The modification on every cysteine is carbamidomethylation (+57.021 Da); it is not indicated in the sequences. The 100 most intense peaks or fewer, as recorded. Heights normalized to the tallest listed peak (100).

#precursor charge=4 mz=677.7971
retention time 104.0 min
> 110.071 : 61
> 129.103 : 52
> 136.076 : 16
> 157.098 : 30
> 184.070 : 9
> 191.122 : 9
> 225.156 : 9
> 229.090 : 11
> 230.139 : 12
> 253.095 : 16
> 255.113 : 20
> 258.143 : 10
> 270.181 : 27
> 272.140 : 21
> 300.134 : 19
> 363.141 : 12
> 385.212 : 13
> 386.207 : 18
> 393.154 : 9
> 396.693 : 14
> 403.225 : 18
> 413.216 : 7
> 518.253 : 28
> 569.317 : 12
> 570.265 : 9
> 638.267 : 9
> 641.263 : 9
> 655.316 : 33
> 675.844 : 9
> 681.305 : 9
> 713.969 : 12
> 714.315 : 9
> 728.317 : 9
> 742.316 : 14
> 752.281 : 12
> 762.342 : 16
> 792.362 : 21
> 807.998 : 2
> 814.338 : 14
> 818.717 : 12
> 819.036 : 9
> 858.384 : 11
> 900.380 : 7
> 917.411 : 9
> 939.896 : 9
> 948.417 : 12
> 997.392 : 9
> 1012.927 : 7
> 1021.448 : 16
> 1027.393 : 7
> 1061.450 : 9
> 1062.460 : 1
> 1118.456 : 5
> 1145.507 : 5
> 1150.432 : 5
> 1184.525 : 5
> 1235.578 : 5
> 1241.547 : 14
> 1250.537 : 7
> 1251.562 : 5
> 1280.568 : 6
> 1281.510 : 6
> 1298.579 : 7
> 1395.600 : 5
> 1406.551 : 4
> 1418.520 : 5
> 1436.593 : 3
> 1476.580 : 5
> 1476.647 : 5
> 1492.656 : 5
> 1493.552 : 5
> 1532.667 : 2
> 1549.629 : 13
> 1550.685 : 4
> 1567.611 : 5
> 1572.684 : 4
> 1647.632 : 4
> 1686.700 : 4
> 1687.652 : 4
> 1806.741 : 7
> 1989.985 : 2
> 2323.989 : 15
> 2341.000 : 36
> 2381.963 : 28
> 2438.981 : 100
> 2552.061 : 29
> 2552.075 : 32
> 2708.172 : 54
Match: GVLGGGGAFADRS[Phospho]GQGGYGGDHHDQQK, probability 95%
Error: +2.5 ppm
Share of listed intensity explained: 57%
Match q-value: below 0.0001
Precursor neutral mass: 2707.159 Da
Peak annotations: 2438.981 [y24], 110.071 [immonium H], 2708.172 [prec], 129.103 [a2], 2341.000 [y24-H3PO4], 655.316 [y5], 2552.075 [y25], 157.098 [b2], 518.253 [y4], 2381.963 [y23], 270.181 [b3], 792.362 [y6], 386.207 [y3-NH3], 403.225 [y3], 136.076 [immonium Y], 1021.448 [y9], 253.095 [internal DH], 396.693 [y6++], 1241.547 [y11], 742.316 [y14++], 713.969 [y19+++], 258.143 [y2-NH3], 1061.450 [y19-H2O++], 641.263 [y17+++], 1806.741 [y16], 1281.510 [b26++], 1184.525 [y10]

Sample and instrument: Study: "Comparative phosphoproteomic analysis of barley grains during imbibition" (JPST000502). Proteolysis was carried out with trypsin. The mass spectrometer used for acquisition was TripleTOF 5600.